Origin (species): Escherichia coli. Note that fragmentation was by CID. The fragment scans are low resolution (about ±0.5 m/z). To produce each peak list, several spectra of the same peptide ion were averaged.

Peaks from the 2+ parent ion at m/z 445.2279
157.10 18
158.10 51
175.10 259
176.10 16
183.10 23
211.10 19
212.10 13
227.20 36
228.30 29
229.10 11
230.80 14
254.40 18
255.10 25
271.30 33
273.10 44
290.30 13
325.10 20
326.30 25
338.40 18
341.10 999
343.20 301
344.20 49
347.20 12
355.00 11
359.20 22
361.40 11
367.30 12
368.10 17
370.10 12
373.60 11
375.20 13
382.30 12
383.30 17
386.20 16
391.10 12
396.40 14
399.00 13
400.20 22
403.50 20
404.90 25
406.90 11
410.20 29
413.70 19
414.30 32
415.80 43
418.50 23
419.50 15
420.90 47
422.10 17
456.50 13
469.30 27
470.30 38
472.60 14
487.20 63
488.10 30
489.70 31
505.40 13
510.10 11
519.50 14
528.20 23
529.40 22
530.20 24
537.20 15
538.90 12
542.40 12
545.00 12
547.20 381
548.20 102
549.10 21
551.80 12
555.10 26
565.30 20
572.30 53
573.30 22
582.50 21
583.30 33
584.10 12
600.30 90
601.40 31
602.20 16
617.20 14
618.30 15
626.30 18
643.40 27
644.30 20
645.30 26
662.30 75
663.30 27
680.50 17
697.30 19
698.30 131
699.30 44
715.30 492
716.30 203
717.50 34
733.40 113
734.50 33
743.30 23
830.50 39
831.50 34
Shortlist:
1. RADGSLDR (prob. 99%)
Explained intensity: 47%
Bonds covered: 7 of 7
Species: Escherichia coli
Residues whose order the peaks leave open: none
Interpreted peaks: [(158.10, "y(1)-NH3+"), (175.10, "y(1)+"), (273.10, "y(2)-NH3+"), (325.10, "b(3)-H2O+"), (343.20, "b(3)+"), (400.20, "b(4)+"), (469.30, "b(5)-H2O+"), (487.20, "b(5)+"), (530.20, "y(5)-NH3+"), (547.20, "y(5)+"), (548.20, "y(5)+ 13C"), (572.30, "a(6)+"), (583.30, "b(6)-NH3+"), (600.30, "b(6)+"), (601.40, "b(6)+ 13C"), (645.30, "y(6)-NH3+"), (662.30, "y(6)+"), (663.30, "y(6)+ 13C"), (698.30, "b(7)-NH3+"), (699.30, "b(7)-NH3+ 13C"), (715.30, "b(7)+"), (733.40, "y(7)+"), (734.50, "y(7)+ 13C")]